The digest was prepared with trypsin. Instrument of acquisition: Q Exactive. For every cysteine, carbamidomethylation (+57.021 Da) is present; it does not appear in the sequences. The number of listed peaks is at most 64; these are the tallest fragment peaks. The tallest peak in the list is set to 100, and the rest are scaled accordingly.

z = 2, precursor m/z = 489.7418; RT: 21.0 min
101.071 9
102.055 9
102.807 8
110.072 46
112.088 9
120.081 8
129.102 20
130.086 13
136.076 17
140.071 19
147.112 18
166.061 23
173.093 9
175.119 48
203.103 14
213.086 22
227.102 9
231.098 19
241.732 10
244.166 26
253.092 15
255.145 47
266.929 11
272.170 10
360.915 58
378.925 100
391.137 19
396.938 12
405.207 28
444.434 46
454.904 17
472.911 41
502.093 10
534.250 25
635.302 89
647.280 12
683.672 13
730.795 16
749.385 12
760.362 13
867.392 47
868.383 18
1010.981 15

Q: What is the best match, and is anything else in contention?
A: ETITETER (98%)

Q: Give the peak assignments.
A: {"y1": 175.119, "y3": 405.207, "y4": 534.250, "y5": 635.302, "b2": 231.098, "b2-H2O": 213.086, "a1": 102.055, "a2": 203.103, "immonium R-NH3": 112.088}

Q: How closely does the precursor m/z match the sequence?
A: The error is +2.5 ppm, given a calculated m/z of 489.7406.

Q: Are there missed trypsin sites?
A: Missed sites: 0.

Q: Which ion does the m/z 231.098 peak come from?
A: The peak at m/z 231.098 is b2: the first 2 residues (ET), charge 1+.

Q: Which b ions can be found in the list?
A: b2.